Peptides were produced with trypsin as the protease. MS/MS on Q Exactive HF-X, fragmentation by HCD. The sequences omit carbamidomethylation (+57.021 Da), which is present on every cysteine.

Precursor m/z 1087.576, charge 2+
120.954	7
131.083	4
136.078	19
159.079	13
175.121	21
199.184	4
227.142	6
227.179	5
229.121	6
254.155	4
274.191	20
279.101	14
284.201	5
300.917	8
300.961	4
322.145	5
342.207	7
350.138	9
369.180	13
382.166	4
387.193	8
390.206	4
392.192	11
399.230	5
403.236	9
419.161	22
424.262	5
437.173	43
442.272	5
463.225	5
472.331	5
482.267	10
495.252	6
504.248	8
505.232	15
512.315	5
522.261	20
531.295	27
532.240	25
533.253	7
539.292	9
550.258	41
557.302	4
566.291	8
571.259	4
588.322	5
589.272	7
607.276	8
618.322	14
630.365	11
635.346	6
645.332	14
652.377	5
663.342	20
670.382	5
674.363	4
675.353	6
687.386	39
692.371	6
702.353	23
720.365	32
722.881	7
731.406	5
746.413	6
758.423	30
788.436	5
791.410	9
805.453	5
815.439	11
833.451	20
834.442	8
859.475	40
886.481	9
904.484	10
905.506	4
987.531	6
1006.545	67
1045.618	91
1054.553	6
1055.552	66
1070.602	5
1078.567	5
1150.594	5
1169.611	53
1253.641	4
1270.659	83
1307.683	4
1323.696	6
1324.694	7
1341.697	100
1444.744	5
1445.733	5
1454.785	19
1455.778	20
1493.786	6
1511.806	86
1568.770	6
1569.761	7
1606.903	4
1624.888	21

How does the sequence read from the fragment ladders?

The precursor ion (m/z 1087.576, charge 2+) has a neutral mass of 2173.137 Da.

We read the y series from the C-terminus, starting from water plus a proton (19.018):
y1 175.121: +156.103 = R
y2 274.191: +99.070 = V
y3 403.236: +129.045 = E
y4 531.295: +128.059 = Q
y5 630.365: +99.070 = V
y6 687.386: +57.021 = G
y7 758.423: +71.037 = A
y8 859.475: +101.052 = T
y9 1006.545: +147.070 = F
y10 1169.611: +163.066 = Y
y11 1270.659: +101.048 = T
y12 1341.697: +71.038 = A
y13 1454.785: +113.088 = L/I
y14 1511.806: +57.021 = G
y15 1624.888: +113.082 = L/I
Last y ion to MH+: 549.26 = unidentified residues

The b ions, taken from the N-terminus, build up from a proton (1.007):
b2 159.079: +158.072 = a gap that could be A + S, or G + T
b3 322.145: +163.066 = Y
b4 437.173: +115.028 = D
b5 550.258: +113.085 = L/I
b6 663.342: +113.084 = L/I
b7 720.365: +57.023 = G
b8 833.451: +113.086 = L/I
b9 904.484: +71.033 = A

These steps get as far as (158.072 Da)YDLLGLATYFTAGVQEVR, leaving the gaps open. L stands for leucine or isoleucine, which have the same mass.

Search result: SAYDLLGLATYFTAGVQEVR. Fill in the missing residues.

SA weighs 158.069, for the gap of 158.072.
Calculated mass 2173.106 Da; observed 2173.137 Da.

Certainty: high, 99%
Ion assignments: 1341.697 -> y12, 1511.806 -> y14, 1270.659 -> y11, 1006.545 -> y9, 1169.611 -> y10, 437.173 -> b4, 550.258 -> b5, 859.475 -> y8, 687.386 -> y6, 720.365 -> b7, 758.423 -> y7, 531.295 -> y4, 702.353 -> b7-H2O, 419.161 -> b4-H2O, 175.121 -> y1, 1624.888 -> y15, 833.451 -> b8, 1455.778 -> y13 isotope, 522.261 -> a5, 274.191 -> y2, 663.342 -> b6, 136.078 -> imm. Y, 1454.785 -> y13, 645.332 -> b6-H2O, 279.101 -> YD internal, 159.079 -> b2, 630.365 -> y5, 815.439 -> b8-H2O, 904.484 -> b9, 350.138 -> AYD internal, 403.236 -> y3, 886.481 -> b9-H2O, 342.207 -> DLL internal, 1324.694 -> y12-H2O isotope, 987.531 -> b10-H2O, 229.121 -> DL internal, 1323.696 -> y12-H2O, 635.346 -> a6, 1493.786 -> y14-H2O, 692.371 -> a7, 805.453 -> a8, 322.145 -> b3, 284.201 -> LLG internal, 1078.567 -> prec-H2O^2+, 399.230 -> DLLG internal, 227.179 -> LL internal, 463.225 -> AYDL internal, 1150.594 -> b11-H2O, 131.083 -> a2, 1253.641 -> y11-NH3, 199.184 -> LL-CO internal